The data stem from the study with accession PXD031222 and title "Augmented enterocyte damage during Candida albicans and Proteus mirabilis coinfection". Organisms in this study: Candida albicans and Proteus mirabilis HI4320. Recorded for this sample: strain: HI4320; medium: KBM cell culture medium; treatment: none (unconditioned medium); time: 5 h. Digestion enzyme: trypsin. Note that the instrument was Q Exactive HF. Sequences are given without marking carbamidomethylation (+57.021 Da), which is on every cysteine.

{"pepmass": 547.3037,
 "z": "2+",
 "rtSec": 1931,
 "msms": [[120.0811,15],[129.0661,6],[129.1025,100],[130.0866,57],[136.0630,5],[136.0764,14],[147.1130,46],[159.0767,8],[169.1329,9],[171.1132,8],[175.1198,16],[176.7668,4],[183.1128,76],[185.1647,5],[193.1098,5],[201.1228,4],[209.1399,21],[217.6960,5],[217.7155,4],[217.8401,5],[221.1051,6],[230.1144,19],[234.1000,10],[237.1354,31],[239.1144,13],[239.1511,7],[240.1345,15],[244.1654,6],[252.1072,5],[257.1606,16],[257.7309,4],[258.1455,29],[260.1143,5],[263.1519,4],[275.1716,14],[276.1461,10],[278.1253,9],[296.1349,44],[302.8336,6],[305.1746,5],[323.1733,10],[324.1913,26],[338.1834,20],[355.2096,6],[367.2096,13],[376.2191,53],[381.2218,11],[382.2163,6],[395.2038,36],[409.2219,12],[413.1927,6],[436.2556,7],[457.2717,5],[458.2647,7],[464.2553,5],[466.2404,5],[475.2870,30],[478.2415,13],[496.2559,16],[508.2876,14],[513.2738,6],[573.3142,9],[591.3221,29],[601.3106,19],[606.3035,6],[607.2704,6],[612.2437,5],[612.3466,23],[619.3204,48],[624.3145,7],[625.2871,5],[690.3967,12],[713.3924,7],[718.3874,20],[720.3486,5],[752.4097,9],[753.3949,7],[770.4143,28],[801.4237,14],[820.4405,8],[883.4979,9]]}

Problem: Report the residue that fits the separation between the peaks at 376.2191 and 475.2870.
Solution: Delta = 99.0679; match: valine (V) (residue mass 99.0684).

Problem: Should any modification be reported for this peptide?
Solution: Yes, the peptide bears cyclisation to pyroglutamate on the N-terminus.

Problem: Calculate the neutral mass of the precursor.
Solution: That works out to 1092.593 Da: (m/z − 1.00728) × 2.

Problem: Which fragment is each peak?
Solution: 147.1130: y1; 275.1716: y2; 376.2191: y3; 475.2870: y4; 612.3466: y5; 713.3924: y6; 770.4143: y7; 883.4979: y8; 324.1913: b3; 619.3204: b6; 718.3874: b7; 129.1025: y1-H2O; 130.0866: y1-NH3; 257.1606: y2-H2O; 258.1455: y2-NH3; 457.2717: y4-H2O; 458.2647: y4-NH3; 752.4097: y7-H2O; 753.3949: y7-NH3; 601.3106: b6-H2O; 801.4237: b8-H2O; 183.1128: a2; 591.3221: a6; 690.3967: a7; 159.0767: internal GT; 171.1132: internal LG; 201.1228: internal VT; 209.1399: internal HV-CO; 221.1051: internal TH-H2O; 230.1144: internal TQ; 237.1354: internal HV; 239.1144: internal TH; 278.1253: internal GTH-H2O; 296.1349: internal GTH; 338.1834: internal THV; 395.2038: internal GTHV; 409.2219: internal LGTH; 466.2404: internal HVTQ

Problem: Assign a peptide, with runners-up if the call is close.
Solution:
  [-17.0265]-QVLGTHVTQK (0.99)